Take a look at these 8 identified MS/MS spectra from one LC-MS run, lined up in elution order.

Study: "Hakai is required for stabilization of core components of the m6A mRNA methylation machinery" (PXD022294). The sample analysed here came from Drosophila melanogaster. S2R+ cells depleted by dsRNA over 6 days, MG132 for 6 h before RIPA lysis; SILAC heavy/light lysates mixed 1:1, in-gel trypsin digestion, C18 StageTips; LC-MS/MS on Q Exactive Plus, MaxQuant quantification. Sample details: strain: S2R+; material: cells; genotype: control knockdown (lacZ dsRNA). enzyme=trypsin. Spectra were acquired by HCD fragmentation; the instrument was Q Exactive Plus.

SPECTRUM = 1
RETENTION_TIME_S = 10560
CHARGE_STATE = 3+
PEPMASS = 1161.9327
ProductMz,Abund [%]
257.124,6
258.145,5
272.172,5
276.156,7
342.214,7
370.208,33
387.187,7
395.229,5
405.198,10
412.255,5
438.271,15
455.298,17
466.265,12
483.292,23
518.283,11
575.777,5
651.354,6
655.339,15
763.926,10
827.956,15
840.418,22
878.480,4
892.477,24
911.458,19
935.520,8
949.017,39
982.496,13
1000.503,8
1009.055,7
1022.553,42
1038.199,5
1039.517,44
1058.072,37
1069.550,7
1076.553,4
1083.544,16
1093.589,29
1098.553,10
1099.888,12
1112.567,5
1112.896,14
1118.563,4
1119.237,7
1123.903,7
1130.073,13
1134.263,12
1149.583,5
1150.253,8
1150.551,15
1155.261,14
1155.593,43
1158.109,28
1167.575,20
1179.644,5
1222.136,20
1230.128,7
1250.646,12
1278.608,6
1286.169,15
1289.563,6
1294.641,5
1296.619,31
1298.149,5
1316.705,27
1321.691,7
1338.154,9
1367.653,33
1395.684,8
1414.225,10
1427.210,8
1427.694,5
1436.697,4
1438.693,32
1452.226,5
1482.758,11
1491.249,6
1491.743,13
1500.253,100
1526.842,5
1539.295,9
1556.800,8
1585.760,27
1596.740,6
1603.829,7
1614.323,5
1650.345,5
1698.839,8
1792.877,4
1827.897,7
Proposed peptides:
1) LAANLPLNSERHPLQELFAAEQGAAGQHLEEK picked at isotope +2 (99%)
Formula: C152H241N45O49 | Calculated monoisotopic mass: 3480.7750 Da
Fragment assignments: 257.12: int. AAN | 258.15: y2-H2O | 276.16: y2 | 342.21: a4 | 370.21: b4 | 387.19: y3-H2O | 405.20: y3 | 438.27: int. NLPL | 455.30: a5 | 466.27: b5-NH3 | 483.29: b5 | 518.28: y4 | 575.78: y11-NH3²⁺ | 655.34: y5 | 763.93: b14²⁺ | 827.96: b15²⁺ | 840.42: y7 | 892.48: b16²⁺ | 911.46: y8 | 949.02: b17²⁺ | 982.50: y9 | 1022.55: b18²⁺ | 1039.52: y10 | 1058.07: b19²⁺ | 1083.54: y20²⁺ | 1093.59: b20²⁺ | 1099.89: y30³⁺ | 1150.55: y11-NH3 | 1155.26: parent-H2O³⁺ | 1155.59: parent-NH3³⁺ | 1158.11: b21²⁺ | 1167.58: y11 | 1179.64: b11 | 1222.14: b22²⁺ | 1230.13: y22²⁺ | 1250.65: b23²⁺ | 1278.61: y12-H2O | 1286.17: b24²⁺ | 1294.64: y23²⁺ | 1296.62: y12 | 1316.71: b12 | 1321.69: b25²⁺ | 1338.15: y24²⁺ | 1367.65: y13 | 1414.23: b27²⁺ | 1438.69: y14 | 1482.76: b28²⁺ | 1491.25: y27-H2O²⁺ | 1491.74: y27-NH3²⁺ | 1500.25: y27²⁺ | 1526.84: b14 | 1539.30: b29²⁺ | 1556.80: y28²⁺ | 1585.76: y15 | 1603.83: b30²⁺ | 1698.84: y16 | 1827.90: y17

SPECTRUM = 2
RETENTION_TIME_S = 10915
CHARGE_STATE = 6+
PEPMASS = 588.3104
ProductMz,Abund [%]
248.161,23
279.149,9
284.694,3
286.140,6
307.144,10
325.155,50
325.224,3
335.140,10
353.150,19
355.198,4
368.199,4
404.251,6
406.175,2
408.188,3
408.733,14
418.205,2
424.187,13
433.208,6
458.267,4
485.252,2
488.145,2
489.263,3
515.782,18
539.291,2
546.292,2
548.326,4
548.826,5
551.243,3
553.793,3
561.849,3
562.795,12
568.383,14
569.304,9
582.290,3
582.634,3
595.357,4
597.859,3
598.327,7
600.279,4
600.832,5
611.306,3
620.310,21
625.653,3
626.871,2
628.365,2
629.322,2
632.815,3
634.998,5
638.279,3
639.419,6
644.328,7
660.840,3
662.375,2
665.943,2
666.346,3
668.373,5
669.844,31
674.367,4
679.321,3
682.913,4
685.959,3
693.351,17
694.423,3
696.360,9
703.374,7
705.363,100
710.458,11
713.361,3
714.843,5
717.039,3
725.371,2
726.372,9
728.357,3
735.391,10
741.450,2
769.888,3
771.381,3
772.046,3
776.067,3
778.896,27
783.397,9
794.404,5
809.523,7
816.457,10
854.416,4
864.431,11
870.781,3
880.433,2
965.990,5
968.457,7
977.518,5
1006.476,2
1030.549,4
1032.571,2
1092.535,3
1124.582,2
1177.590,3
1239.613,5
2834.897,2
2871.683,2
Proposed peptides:
1) VVSKDVLKEPVEQNC(nem)HFVFGIDVLSRPDTK picked at isotope +1 (98%)
Formula: C158H251N41O48S | Calculated monoisotopic mass: 3522.8181 Da
Fragment assignments: 248.16: y2 | 286.14: int. GID | 355.20: int. KEP | 408.73: y7²⁺ | 433.21: int. FGID | 458.27: y8²⁺ | 515.78: y9²⁺ | 548.33: b10²⁺ | 548.83: b10²⁺+i | 597.86: b11²⁺ | 598.33: y5-H2O | 600.83: y11²⁺ | 628.37: b6 | 644.33: b16³⁺ | 662.38: b12²⁺ | 674.37: y12²⁺ | 693.35: b17³⁺ | 703.37: y6 | 726.37: b18³⁺ | 741.45: b7 | 794.40: b20³⁺ | 816.46: y7 | 965.99: b16²⁺ | 1030.55: y9 | 1092.54: y18-NH3²⁺

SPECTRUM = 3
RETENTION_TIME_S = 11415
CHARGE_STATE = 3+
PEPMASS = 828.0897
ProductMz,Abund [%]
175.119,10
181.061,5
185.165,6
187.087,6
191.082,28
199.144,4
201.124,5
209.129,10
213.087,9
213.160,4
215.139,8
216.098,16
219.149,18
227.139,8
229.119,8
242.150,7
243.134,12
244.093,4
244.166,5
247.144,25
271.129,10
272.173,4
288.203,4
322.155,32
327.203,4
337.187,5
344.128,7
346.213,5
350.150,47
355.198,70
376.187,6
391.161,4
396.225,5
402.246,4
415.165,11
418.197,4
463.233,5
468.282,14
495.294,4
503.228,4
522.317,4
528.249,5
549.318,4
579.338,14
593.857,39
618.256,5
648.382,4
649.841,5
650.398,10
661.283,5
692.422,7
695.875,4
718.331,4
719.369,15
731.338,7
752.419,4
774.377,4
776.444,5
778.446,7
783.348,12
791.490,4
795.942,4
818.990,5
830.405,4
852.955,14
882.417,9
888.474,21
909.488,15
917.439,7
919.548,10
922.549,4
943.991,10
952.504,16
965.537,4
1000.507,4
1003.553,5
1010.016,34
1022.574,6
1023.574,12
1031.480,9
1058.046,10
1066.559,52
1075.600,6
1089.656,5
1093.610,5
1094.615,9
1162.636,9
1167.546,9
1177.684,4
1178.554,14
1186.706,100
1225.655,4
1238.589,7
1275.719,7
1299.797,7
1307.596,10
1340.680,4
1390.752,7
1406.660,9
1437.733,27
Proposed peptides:
1) YWLDQANSLDLSGNKQVFNLR picked at isotope +1 (99%)
Formula: C111H169N31O34 | Calculated monoisotopic mass: 2480.2448 Da
Fragment assignments: 175.12: y1 | 288.20: y2 | 322.16: a2 | 350.15: b2 | 402.25: y3 | 463.23: b3 | 549.32: y4 | 648.38: y5 | 695.88: y12²⁺ | 752.42: y13²⁺ | 776.44: y6 | 795.94: y14²⁺ | 852.96: y15²⁺ | 888.47: y16²⁺ | 917.44: b16²⁺ | 943.99: y17-NH3²⁺ | 952.50: y17²⁺ | 1010.02: y18²⁺ | 1058.05: y19-NH3²⁺ | 1066.56: y19²⁺ | 1075.60: y9 | 1162.64: y10 | 1275.72: y11 | 1390.75: y12 | 1406.66: b12

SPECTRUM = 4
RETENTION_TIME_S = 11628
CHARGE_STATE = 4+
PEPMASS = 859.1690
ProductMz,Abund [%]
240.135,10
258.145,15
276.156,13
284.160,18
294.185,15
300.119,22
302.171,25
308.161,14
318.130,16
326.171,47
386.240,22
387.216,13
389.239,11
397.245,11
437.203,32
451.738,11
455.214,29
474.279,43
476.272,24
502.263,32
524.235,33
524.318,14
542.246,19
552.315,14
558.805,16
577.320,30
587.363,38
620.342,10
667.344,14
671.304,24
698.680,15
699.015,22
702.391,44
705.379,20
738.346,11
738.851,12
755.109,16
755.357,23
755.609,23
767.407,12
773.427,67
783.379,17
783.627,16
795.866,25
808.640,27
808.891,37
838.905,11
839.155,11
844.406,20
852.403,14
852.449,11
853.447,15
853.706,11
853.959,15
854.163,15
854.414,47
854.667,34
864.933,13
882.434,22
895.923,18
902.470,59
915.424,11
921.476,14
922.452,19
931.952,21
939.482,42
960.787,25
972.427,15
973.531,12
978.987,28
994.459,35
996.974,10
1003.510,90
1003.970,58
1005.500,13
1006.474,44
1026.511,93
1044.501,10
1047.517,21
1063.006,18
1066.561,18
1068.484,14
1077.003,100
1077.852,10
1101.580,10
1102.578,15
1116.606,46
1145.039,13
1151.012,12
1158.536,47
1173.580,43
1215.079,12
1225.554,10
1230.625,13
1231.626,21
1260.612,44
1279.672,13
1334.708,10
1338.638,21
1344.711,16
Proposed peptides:
1) SITLHDTATC(nem)GLHDLSSQFYLTEADIGKNR picked at isotope +2 (99%)
Formula: C148H231N41O51S | Calculated monoisotopic mass: 3430.6463 Da
Fragment assignments: 284.16: b3-H2O | 294.19: y5²⁺ | 302.17: b3 | 387.22: y7²⁺ | 397.25: b4-H2O | 451.74: y8²⁺ | 474.28: y4 | 502.26: y9²⁺ | 524.32: a5 | 552.32: b5 | 558.81: y10²⁺ | 587.36: y5 | 667.34: b6 | 698.68: y18³⁺ | 699.02: y18³⁺+i | 702.39: y6 | 738.35: b13²⁺ | 738.85: b13²⁺+i | 773.43: y7 | 783.38: y27⁴⁺ | 783.63: y27⁴⁺+i | 795.87: b14²⁺ | 808.64: y28⁴⁺ | 808.89: y28⁴⁺+i | 852.40: b15²⁺ | 854.16: parent-H2O⁴⁺ | 854.41: parent-NH3⁴⁺ | 854.67: parent-NH3⁴⁺+i | 864.93: y15²⁺ | 895.92: b16²⁺ | 902.47: y8 | 921.48: y16²⁺ | 922.45: y24³⁺ | 960.79: y25³⁺ | 978.99: y17²⁺ | 994.46: b18-H2O²⁺ | 1003.51: y9 | 1006.47: y26³⁺ | 1047.52: y18²⁺ | 1068.48: b19-NH3²⁺ | 1077.00: b19²⁺ | 1077.85: y28³⁺ | 1116.61: y10 | 1158.54: b20²⁺ | 1215.08: b21²⁺ | 1225.55: b11 | 1279.67: y11 | 1338.64: b12

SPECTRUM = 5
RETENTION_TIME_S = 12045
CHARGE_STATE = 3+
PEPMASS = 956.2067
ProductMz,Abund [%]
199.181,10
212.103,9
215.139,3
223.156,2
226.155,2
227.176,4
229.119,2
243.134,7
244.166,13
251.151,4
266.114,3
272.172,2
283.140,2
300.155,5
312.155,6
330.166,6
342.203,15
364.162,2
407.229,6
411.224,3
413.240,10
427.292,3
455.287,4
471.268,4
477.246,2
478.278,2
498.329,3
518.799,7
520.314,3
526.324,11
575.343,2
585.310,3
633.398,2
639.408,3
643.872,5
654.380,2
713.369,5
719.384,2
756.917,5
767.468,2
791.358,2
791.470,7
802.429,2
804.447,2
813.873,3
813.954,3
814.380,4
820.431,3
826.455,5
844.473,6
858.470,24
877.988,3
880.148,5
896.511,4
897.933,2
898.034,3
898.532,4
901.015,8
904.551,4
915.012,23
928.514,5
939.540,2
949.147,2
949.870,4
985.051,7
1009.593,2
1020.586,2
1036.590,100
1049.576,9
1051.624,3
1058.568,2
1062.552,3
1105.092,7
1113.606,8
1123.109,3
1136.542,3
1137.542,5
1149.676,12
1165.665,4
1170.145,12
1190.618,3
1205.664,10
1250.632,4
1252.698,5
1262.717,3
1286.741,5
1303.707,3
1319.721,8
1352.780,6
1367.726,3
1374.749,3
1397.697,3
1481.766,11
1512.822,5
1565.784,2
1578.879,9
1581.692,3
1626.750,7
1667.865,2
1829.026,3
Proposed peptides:
1) LIDLALQELTKNPEHLPLIQNPAQR picked at isotope +2 (99%)
Formula: C128H214N36O38 | Calculated monoisotopic mass: 2863.5920 Da
Fragment assignments: 199.18: a2 | 212.10: int. NP | 215.14: int. LT | 223.16: int. HL-CO | 227.18: b2 | 229.12: int. ID | 243.13: int. EL | 251.15: int. HL | 283.14: int. NPA | 300.16: int. DLA | 342.20: b3 | 364.16: int. PEH | 413.24: int. IDLA | 427.29: a4 | 455.29: b4 | 471.27: y4 | 477.25: int. PEHL | 498.33: a5 | 518.80: y9²⁺ | 526.32: b5 | 575.34: y10²⁺ | 585.31: y5 | 639.41: b6 | 643.87: y11²⁺ | 713.37: y6 | 756.92: y13²⁺ | 767.47: b7 | 826.46: y7 | 858.47: b15²⁺ | 877.99: y15²⁺ | 880.15: y23³⁺ | 896.51: b8 | 915.01: b16²⁺ | 928.51: y16²⁺ | 939.54: y8 | 949.87: parent-NH3³⁺ | 985.05: y17²⁺ | 1009.59: b9 | 1036.59: y9 | 1049.58: y18²⁺ | 1105.09: y19-NH3²⁺ | 1113.61: y19²⁺ | 1149.68: y10 | 1170.15: y20²⁺ | 1205.66: y21²⁺ | 1286.74: y11 | 1319.72: y23²⁺ | 1352.78: b12 | 1512.82: y13 | 1578.88: b14 | 1829.03: b16

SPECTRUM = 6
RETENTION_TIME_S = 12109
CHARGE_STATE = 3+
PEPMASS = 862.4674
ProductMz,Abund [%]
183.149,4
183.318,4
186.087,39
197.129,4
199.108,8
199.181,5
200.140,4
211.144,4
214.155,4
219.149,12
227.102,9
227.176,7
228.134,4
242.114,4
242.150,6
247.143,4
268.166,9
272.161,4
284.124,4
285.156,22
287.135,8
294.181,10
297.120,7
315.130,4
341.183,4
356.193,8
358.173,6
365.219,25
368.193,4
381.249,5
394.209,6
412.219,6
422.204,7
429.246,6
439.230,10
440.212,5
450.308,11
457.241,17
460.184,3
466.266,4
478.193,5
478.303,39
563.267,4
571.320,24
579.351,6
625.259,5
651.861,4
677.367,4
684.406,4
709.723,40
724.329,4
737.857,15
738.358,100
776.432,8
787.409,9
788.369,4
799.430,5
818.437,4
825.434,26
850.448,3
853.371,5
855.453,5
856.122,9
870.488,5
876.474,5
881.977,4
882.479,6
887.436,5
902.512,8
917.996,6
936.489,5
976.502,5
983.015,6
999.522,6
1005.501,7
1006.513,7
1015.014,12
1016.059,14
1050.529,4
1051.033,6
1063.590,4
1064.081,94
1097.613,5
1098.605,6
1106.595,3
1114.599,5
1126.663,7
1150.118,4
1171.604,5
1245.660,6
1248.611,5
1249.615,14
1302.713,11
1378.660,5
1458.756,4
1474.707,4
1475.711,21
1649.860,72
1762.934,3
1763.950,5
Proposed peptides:
1) GQVATPPVAIPYSPVVAHWFYKR picked at isotope +2 (90%)
Formula: C125H183N31O29 | Calculated monoisotopic mass: 2582.3798 Da
Fragment assignments: 186.09: b2 | 268.17: int. PVA | 272.16: int. VAT | 285.16: b3 | 294.18: int. PPV | 356.19: b4 | 365.22: int. PPVA | 381.25: int. PVAI | 429.25: a5 | 439.23: b5-H2O | 440.21: b5-NH3 | 457.24: b5 | 478.30: int. PPVAI | 651.86: y10²⁺ | 799.43: y5 | 825.43: y13²⁺ | 856.12: parent-NH3³⁺ | 881.98: y14²⁺ | 882.48: y14²⁺+i | 936.49: y6 | 1064.08: y18²⁺ | 1106.60: y8 | 1114.60: y19²⁺ | 1150.12: y20²⁺ | 1302.71: y10 | 1649.86: y13 | 1762.93: y14 | 1763.95: y14+i

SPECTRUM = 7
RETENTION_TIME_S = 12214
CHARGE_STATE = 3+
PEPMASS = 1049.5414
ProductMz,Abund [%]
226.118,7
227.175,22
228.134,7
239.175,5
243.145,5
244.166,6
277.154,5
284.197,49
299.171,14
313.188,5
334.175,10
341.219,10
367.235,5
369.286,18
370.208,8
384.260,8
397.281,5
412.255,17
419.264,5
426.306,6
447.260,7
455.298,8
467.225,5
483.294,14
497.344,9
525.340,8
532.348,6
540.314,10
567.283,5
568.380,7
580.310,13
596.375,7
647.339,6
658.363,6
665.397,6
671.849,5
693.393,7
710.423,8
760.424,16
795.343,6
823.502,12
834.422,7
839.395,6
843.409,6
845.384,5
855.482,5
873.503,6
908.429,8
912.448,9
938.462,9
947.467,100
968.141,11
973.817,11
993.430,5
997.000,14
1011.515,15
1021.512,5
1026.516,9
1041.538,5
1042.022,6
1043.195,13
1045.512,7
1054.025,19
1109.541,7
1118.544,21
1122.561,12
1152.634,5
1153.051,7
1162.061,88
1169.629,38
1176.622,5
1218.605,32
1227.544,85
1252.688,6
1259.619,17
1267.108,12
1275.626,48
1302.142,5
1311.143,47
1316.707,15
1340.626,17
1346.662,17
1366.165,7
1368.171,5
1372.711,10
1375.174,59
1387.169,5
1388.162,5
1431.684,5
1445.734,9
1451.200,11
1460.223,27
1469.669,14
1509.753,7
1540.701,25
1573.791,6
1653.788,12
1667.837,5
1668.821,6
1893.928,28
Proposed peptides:
1) ILGLGAANLSENVPEGTHLHTLLC(nem)SGTFR picked at isotope +1 (99%)
Formula: C138H221N39O43S | Calculated monoisotopic mass: 3144.6026 Da
Fragment assignments: 227.18: b2 | 228.13: int. NL | 284.20: b3 | 299.17: int. ANL | 313.19: int. LGAA | 341.22: int. LGLG | 369.29: a4 | 370.21: int. AANL | 397.28: b4 | 497.34: a6 | 525.34: b6 | 567.28: y5 | 568.38: a7 | 596.38: b7 | 693.39: b8-NH3 | 710.42: b8 | 795.34: y6 | 823.50: b9 | 834.42: y14²⁺ | 908.43: y7 | 938.46: y16-H2O²⁺ | 947.47: y16²⁺ | 973.82: y27³⁺ | 997.00: y17²⁺ | 1011.52: y28³⁺ | 1021.51: y8 | 1043.20: parent-H2O³⁺ | 1045.51: y18-NH3²⁺ | 1054.03: y18²⁺ | 1109.54: y19-H2O²⁺ | 1118.54: y19²⁺ | 1122.56: y9 | 1153.05: y20-H2O²⁺ | 1162.06: y20²⁺ | 1218.61: y21²⁺ | 1252.69: b13 | 1259.62: y10 | 1267.11: y22-NH3²⁺ | 1275.63: y22²⁺ | 1302.14: y23-H2O²⁺ | 1311.14: y23²⁺ | 1346.66: y24²⁺ | 1366.17: y25-H2O²⁺ | 1372.71: y11 | 1375.17: y25²⁺ | 1460.22: y27²⁺ | 1509.75: y12 | 1667.84: y14 | 1893.93: y16

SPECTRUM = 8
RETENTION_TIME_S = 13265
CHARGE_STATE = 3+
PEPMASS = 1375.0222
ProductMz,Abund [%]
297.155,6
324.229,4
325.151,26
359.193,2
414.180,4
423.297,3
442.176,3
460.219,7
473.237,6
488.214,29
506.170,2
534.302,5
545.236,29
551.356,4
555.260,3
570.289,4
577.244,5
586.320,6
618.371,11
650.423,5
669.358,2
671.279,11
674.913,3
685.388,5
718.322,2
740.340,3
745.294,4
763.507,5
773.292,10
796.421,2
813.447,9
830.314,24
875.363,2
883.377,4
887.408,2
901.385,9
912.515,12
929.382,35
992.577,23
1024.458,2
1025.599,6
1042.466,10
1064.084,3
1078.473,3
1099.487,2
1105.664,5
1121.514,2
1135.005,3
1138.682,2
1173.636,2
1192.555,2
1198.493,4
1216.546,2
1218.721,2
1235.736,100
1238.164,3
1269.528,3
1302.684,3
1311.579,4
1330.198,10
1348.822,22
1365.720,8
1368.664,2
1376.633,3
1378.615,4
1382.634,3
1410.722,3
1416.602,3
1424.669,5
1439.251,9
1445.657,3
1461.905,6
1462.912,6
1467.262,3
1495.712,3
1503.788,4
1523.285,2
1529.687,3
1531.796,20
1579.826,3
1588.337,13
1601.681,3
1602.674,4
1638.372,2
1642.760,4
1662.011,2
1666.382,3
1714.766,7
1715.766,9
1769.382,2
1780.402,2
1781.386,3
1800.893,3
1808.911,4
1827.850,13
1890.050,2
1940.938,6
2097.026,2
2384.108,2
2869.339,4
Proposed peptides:
1) Q(deam)AAAYGC(nem)GVLGQFAGEQFAHTC(nem)AQIIPLLVQVINDPK picked at isotope +1 (85%)
Formula: C186H285N47O55S2 | Calculated monoisotopic mass: 4121.0391 Da
Fragment assignments: 324.23: int. IIP | 325.15: b4-H2O | 359.19: y3 | 423.30: int. PLLV | 442.18: int. GC(nem)GV | 473.24: y4 | 488.21: b5-H2O | 506.17: int. YGC(nem)G | 545.24: b6-H2O | 551.36: int. PLLVQ | 586.32: y5 | 618.37: y11²⁺ | 650.42: int. PLLVQV | 674.91: y12²⁺ | 685.39: y6 | 773.29: b7-H2O | 796.42: y7-NH3 | 813.45: y7 | 830.31: b8-H2O | 912.52: y8 | 929.38: b9-H2O | 1025.60: y9 | 1042.47: b10-H2O | 1064.08: y18²⁺ | 1099.49: b11-H2O | 1138.68: y10 | 1235.74: y11 | 1330.20: y23²⁺ | 1348.82: y12 | 1365.72: y24²⁺ | 1378.62: b25-H2O²⁺ | 1439.25: y25²⁺ | 1445.66: b14-H2O | 1461.91: y13 | 1462.91: y13+i | 1523.29: y27-NH3²⁺ | 1531.80: y27²⁺ | 1579.83: y28-NH3²⁺ | 1588.34: y28²⁺ | 1666.38: y30²⁺ | 1780.40: y31²⁺ | 1808.91: y32²⁺